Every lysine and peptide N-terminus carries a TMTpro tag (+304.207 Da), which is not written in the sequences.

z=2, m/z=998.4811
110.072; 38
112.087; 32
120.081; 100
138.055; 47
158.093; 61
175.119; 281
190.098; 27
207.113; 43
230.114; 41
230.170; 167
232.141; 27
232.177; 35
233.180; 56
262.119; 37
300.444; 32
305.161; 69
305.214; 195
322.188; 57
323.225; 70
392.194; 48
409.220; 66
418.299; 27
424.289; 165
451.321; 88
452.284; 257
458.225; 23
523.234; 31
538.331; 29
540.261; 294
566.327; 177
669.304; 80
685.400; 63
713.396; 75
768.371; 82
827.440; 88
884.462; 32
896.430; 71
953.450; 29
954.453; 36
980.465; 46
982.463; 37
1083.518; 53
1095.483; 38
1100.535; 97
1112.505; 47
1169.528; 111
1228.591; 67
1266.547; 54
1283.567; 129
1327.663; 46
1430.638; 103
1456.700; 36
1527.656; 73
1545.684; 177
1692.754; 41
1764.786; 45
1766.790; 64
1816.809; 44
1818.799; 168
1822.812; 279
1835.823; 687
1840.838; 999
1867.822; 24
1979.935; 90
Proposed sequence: FNFNGDTQVEMSFR
How sure: firm
Other contenders: none
Precursor error: -0.2 ppm; Matched intensity: 50%; Bonds covered: 12 of 13; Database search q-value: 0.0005; Source protein: Sorbin and SH3 domain-containing protein 1 (SORBS1, Q9BX66); Location: 876-889; Neutral mass: 1994.948 Da; Residues the ladder does not order: D6-T7
Explained peaks:
112.087,imm. R-NH3
120.081,imm. F
158.093,y1-NH3
175.119,y1
230.114,int(TQ)
262.119,int(NF)
305.161,y2-NH3
305.214,whole tag
322.188,y2
392.194,y3-NH3
409.220,y3
424.289,a1
452.284,b1
458.225,int(TQVE)
523.234,y4-NH3
538.331,a2
540.261,y4
566.327,b2
669.304,y5
685.400,a3
713.396,b3
768.371,y6
827.440,b4
884.462,b5
896.430,y7
982.463,b6-NH3
1083.518,b7-NH3
1095.483,y9-NH3
1100.535,b7
1112.505,y9
1169.528,y10
1228.591,b8
1266.547,y11-NH3
1283.567,y11
1327.663,b9
1430.638,y12
1456.700,b10
1527.656,y13-NH3

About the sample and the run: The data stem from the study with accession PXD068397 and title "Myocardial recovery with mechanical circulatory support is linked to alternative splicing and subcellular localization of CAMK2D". The sample was obtained from Homo sapiens. The protease used was trypsin. Spectra from Q Exactive HF-X. Multiply charged fragments may be listed at their singly charged m/z, since the data were charge-deconvoluted.